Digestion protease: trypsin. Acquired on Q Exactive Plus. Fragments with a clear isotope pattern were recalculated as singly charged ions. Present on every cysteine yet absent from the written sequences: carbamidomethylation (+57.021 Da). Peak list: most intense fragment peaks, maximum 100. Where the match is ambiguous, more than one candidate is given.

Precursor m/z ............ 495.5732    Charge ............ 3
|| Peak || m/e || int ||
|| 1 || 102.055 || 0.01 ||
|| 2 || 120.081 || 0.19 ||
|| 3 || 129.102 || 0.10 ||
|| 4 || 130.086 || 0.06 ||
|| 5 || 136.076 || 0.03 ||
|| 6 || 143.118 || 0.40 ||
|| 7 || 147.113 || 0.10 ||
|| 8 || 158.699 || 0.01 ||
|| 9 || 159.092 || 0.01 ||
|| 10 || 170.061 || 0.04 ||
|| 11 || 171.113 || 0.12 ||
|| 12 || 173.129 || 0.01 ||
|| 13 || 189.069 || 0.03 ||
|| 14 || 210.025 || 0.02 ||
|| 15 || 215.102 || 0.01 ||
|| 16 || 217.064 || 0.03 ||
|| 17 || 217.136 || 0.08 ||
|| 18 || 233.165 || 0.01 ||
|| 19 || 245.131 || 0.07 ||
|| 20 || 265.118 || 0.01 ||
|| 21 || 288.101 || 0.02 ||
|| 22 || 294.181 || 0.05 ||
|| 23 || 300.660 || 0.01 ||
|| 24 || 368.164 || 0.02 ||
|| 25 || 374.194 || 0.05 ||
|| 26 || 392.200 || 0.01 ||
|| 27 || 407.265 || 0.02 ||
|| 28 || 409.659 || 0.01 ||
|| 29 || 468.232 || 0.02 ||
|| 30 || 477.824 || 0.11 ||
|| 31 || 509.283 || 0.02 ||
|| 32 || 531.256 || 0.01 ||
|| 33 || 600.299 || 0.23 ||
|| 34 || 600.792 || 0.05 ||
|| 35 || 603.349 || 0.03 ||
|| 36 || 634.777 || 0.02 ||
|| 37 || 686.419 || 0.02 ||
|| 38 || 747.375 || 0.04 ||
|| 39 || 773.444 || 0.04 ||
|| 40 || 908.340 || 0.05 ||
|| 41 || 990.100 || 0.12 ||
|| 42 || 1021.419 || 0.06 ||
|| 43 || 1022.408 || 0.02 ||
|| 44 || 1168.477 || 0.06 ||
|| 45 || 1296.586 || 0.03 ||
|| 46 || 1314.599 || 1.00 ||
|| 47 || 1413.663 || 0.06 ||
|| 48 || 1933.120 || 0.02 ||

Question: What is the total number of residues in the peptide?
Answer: Number of residues: 13.

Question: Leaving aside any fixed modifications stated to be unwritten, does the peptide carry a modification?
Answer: None to report.

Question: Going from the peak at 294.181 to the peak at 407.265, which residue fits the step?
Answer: A gap of 113.084 fits leucine or isoleucine (L/I), residue mass 113.084.

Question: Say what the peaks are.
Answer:
| m/z | ion |
|---|---|
| 1314.599 | y11 |
| 143.118 | a2 |
| 120.081 | imm. F |
| 171.113 | b2 |
| 129.102 | y1-18 |
| 147.113 | y1 |
| 130.086 | y1-17 |
| 1413.663 | y12 |
| 294.181 | y2 |
| 1296.586 | y11-18 |
| 407.265 | y3 |
| 102.055 | imm. E |
| 215.102 | VD internal |

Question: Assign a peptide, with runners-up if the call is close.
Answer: AVDSSSMREDLFK
Est. probability: 99%

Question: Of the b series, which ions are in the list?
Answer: b2.

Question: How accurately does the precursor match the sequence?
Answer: That is an error of +0.1 ppm, since the calculated m/z is 495.5732.

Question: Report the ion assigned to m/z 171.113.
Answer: At m/z 171.113: b2, corresponding to the first 2 residues (AV), charge 1+.

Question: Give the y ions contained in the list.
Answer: y1, y2, y3, y11 and y12.